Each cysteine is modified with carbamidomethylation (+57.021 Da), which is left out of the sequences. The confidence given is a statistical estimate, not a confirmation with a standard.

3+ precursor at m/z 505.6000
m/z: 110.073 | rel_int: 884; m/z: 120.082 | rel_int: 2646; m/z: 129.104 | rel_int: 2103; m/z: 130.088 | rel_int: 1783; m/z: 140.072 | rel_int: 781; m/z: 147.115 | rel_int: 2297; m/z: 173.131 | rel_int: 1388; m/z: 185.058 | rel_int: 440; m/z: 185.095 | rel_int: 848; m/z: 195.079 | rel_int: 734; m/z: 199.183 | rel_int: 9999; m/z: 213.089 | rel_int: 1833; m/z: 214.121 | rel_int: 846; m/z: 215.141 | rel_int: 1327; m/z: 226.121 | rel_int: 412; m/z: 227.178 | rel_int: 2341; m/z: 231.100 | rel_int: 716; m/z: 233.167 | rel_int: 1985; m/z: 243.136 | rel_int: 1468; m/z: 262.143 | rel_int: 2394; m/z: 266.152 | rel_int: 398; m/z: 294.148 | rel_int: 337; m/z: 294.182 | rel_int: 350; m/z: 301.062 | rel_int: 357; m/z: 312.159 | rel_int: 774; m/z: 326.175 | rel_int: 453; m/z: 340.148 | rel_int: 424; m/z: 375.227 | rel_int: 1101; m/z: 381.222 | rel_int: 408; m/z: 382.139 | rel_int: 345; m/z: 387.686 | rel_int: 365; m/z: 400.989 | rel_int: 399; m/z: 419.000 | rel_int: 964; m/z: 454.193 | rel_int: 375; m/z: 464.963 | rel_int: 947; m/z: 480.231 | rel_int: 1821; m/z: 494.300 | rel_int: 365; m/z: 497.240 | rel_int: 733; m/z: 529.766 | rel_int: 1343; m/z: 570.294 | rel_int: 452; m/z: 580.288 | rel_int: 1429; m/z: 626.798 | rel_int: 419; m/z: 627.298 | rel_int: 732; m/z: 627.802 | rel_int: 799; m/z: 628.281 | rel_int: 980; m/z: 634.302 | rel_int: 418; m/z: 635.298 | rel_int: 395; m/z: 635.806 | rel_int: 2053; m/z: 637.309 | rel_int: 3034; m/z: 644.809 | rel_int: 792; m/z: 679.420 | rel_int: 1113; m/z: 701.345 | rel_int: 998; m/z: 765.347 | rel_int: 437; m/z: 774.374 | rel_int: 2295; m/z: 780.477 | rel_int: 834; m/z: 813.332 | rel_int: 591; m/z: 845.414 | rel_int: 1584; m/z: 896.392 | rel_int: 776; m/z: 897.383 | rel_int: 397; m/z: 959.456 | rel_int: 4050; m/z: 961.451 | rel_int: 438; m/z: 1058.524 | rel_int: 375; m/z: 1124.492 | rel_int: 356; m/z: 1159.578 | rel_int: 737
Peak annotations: y1 +K = 147.115, y2 +D = 262.143, y3 +L = 375.227, y5 +MM = 637.309, y6 +H = 774.374, y6²⁺ = 387.686, y7 +A = 845.414, y8 +N = 959.456, y8²⁺ = 480.231, y9 +V = 1058.524, y9²⁺ = 529.766, y10 +T = 1159.578, y10²⁺ = 580.288, y11²⁺ +E = 644.809, y12²⁺ +L = 701.345, b2 +IL = 227.178, y1-H2O = 129.104, y1-NH3 = 130.088, y11-H2O²⁺ = 635.806, a2 = 199.183, int(ET-H2O) = 213.089, int(VN) = 214.121, int(LE-CO) = 215.141, int(ET) = 231.100, int(LE) = 243.136, int(AHM) = 340.148, int(NAHM) = 454.193, imm. H = 110.073
Ranking:
  ILETVNAHMMLDK | 0.99
Modified residues: none
Monoisotopic mass: 1513.7633 Da
Share of listed intensity explained: 67%
Cleavages seen: 11 of 12
Species: Homo sapiens

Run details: The biological source of the sample is Homo sapiens. Precursors were fragmented using HCD.